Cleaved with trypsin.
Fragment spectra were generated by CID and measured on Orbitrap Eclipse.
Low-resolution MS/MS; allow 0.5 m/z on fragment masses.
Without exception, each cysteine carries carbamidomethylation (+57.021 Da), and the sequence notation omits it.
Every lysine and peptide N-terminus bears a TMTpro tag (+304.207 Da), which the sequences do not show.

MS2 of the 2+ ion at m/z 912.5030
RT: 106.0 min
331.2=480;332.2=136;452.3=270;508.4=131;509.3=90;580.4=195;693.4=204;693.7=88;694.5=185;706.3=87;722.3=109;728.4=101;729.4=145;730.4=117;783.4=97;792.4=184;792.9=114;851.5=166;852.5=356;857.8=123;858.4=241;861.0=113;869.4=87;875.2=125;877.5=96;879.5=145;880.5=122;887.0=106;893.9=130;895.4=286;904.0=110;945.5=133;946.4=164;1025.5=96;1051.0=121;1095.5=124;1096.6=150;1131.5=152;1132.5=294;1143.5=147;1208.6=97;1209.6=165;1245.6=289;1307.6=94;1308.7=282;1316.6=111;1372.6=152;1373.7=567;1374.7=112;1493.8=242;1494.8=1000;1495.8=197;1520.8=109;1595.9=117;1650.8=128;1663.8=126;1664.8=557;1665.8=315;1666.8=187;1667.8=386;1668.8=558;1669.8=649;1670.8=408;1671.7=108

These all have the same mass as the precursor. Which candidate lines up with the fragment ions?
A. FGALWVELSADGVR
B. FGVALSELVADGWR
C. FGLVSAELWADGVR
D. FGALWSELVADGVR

Candidate D. The counts of b and y ions that match are 11 for A, 6 for B, 9 for C and 15 for D.

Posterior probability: 0.99
Fragment assignments: 331.2 = y3 | 452.3 = b1 | 509.3 = b2 | 580.4 = b3 | 693.4 = b4 | 729.4 = y7 | 851.5 = a5 | 858.4 = y8 | 879.5 = b5 | 945.5 = y9 | 1095.5 = b7 | 1131.5 = y10 | 1208.6 = b8 | 1307.6 = b9 | 1372.6 = y13 | 1493.8 = b11